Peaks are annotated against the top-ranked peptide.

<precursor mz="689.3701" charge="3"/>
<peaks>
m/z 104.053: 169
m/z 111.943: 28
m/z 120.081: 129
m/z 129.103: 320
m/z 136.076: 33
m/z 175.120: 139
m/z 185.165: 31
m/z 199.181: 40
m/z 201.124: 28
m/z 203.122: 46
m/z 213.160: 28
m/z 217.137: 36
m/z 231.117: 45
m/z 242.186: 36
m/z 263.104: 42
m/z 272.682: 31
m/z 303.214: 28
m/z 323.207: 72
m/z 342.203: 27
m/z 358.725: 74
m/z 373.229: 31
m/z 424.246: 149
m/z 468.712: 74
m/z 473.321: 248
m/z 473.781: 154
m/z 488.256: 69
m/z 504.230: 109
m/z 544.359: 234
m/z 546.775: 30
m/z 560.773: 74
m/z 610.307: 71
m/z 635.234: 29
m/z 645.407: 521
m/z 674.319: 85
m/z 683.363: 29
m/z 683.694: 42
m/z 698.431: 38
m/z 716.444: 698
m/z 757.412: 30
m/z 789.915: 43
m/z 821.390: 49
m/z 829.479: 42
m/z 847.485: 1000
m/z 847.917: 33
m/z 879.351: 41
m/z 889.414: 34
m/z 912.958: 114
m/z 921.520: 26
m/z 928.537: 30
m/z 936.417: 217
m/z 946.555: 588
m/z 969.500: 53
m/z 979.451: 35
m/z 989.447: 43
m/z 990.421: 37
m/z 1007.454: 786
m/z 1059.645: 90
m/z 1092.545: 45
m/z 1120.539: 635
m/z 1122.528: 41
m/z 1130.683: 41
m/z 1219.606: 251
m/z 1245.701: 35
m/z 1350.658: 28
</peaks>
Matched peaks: 104.053 [imm M]; 120.081 [imm F]; 175.120 [y1]; 185.165 [int IV-CO]; 203.122 [int VM-CO]; 213.160 [int IV]; 231.117 [int VM]; 242.186 [b2]; 263.104 [int FD]; 272.682 [y5 2+]; 303.214 [y2]; 323.207 [y6 2+]; 358.725 [y7 2+]; 373.229 [b3]; 424.246 [y8 2+]; 468.712 [b8 2+]; 473.321 [y4]; 473.781 [y9 2+]; 488.256 [b4]; 504.230 [b9 2+]; 544.359 [y5]; 560.773 [b10 2+]; 610.307 [b11 2+]; 645.407 [y6]; 674.319 [b6]; 683.363 [precursor-H2O 3+]; 683.694 [precursor-NH3 3+]; 698.431 [y7-H2O]; 716.444 [y7]; 789.915 [y15 2+]; 821.390 [b7]; 829.479 [y8-H2O]; 847.485 [y8]; 912.958 [y17 2+]; 928.537 [y9-H2O]; 936.417 [b8]; 946.555 [y9]; 969.500 [y18 2+]; 989.447 [b9-H2O]; 990.421 [b9-NH3]; 1007.454 [b9]; 1059.645 [y10]; 1092.545 [a10]; 1120.539 [b10]; 1130.683 [y11]; 1219.606 [b11]; 1245.701 [y12]; 1350.658 [b12]
Candidates:
#1 KLMDGEFDAIVMATAGLKR (very strong)
Mods: none
Molecular formula: C90H152N24O27S2
Calculated mass: 2065.0700 Da
Bonds covered: 16 of 18
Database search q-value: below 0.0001
Protein match: Porphobilinogen deaminase (hemC, Q72AV0)
Location: 157-175
Organism: Nitratidesulfovibrio vulgaris
Precursor neutral mass: 2065.088 Da
Order taken from the database: G5-E6, G16-L17

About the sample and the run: Species listed for the study: Nitratidesulfovibrio vulgaris str. Hildenborough and Methanococcus maripaludis S2. Sample conditions: material: whole cells; medium: CCMA medium, anaerobic, 37 °C; time: stationary phase. Digest: trypsin. Data were collected with HCD fragmentation on Orbitrap Exploris 480.